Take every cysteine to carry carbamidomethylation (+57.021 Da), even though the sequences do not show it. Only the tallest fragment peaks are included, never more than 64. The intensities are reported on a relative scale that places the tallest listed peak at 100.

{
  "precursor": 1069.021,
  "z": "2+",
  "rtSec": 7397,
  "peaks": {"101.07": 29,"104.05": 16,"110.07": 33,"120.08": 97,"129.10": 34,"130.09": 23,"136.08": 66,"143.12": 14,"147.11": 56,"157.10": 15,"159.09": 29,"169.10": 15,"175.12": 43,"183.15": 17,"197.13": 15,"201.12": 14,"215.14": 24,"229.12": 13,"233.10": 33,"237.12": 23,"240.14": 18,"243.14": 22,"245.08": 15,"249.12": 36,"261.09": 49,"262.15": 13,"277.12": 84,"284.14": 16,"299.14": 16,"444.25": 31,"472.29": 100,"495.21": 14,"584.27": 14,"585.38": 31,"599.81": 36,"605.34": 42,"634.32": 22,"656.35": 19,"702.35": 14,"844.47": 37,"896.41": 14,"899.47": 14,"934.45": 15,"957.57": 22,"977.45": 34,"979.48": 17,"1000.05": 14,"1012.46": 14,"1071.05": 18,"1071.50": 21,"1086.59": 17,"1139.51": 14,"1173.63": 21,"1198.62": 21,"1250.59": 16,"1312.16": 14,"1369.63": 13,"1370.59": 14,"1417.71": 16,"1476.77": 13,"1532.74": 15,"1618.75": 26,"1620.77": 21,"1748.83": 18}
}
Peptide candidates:
* FEIESDENSELMQLPISR | 0.99
Chemical formula: C91H145N23O34S; Monoisotopic mass: 2136.0045 Da; Share of listed intensity explained: 34%; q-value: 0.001; Protein match: Oxidant-induced cell-cycle arrest protein 5 (CAALFM_C300270CA, Q5A7M4); Protein's organism: Candida albicans; Neutral mass: 2136.027 Da; Order taken from the database: F1-E2, I3-E4, S5-N8, M12-Q13, P15-I16
Annotated peaks:
* 175.12 = y1
* 262.15 = y2
* 472.29 = y4
* 585.38 = y5
* 844.47 = y7
* 957.57 = y8
* 1086.59 = y9
* 1173.63 = y10
* 1618.75 = y14
* 277.12 = b2
* 249.12 = a2
* 101.07 = imm(Q)
* 104.05 = imm(M)
* 120.08 = imm(F)

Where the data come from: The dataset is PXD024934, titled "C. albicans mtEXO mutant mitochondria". Species of origin: Candida albicans. Conditions of this sample: material: isolated mitochondria; extract: FASP trypsin digest. The digesting enzyme was trypsin. For these measurements the instrument was LTQ Orbitrap Elite and fragmentation was done by HCD.